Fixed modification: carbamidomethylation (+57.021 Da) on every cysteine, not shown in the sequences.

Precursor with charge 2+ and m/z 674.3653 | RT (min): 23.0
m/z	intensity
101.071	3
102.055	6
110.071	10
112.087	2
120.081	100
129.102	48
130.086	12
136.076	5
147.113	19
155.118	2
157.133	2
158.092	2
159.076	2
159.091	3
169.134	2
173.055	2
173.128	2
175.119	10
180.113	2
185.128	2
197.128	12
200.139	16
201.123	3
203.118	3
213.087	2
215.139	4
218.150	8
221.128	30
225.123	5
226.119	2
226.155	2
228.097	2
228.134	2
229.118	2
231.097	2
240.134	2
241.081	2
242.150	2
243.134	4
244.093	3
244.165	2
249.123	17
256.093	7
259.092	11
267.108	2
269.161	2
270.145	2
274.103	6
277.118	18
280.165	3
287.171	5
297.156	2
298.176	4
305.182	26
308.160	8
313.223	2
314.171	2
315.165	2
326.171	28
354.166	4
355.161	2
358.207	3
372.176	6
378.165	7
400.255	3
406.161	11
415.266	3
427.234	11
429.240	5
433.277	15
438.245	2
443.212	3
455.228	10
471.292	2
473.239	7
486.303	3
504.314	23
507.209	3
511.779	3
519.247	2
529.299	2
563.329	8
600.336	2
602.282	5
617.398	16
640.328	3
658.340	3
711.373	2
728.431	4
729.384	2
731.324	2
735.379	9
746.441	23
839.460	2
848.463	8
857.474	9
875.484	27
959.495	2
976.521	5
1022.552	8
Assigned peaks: 147.113 y1, 218.150 y2, 305.182 y3, 433.277 y4, 504.314 y5, 617.398 y6, 746.441 y7, 875.484 y8, 438.245 y8++, 1022.552 y9, 511.779 y9++, 225.123 b2, 326.171 b3, 473.239 b4, 602.282 b5, 731.324 b6, 129.102 y1-H2O, 130.086 y1-NH3, 200.139 y2-H2O, 201.123 y2-NH3, 287.171 y3-H2O, 415.266 y4-H2O, 486.303 y5-H2O, 728.431 y7-H2O, 857.474 y8-H2O, 429.240 y8-H2O++, 308.160 b3-H2O, 455.228 b4-H2O, 197.128 a2, 298.176 a3, 157.133 internal IA-CO, 159.076 internal SA, 185.128 internal IA, 215.139 internal LT, 221.128 internal TF-CO, 231.097 internal EE-CO, 241.081 internal EE-H2O, 243.134 internal EI, 249.123 internal TF, 259.092 internal EE, 277.118 internal FE, 313.223 internal IAK, 314.171 internal EIA, 354.166 internal EEI-H2O, 358.207 internal AKSA, 372.176 internal EEI, 378.165 internal TFE, 400.255 internal IAKS, 406.161 internal FEE, 443.212 internal EEIA, 507.209 internal TFEE, 519.247 internal FEEI, 101.071 imm. Q, 102.055 imm. E, 120.081 imm. F
Assignment: [Gln->pyro-Glu]-QLTFEEIAKSAK 0.99
Modified residues: cyclisation to pyroglutamate on the N-terminus | Elemental formula: C61H98N14O20 | Monoisotopic mass: 1346.7082 Da | Precursor mass error: +5.8 ppm | Intensity explained: 80% | Source protein: 26S proteasome non-ATPase regulatory subunit 13 (PSMD13, Q9UNM6) | Location: 290-301 | Protein's organism: Homo sapiens | Order not fixed by the main ion series: Q1-L2

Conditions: Sample origin: Homo sapiens. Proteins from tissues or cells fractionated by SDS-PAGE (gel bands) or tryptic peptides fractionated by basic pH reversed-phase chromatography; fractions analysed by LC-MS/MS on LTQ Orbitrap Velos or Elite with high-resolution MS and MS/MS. Sample conditions: clinical group: histologically normal; time: fetal; material: ovary; extract: basic reversed-phase peptide fractionation; method: basic reversed-phase fractionation, LTQ Orbitrap Velos; fraction: 11. Protease: trypsin. Fragmentation by HCD.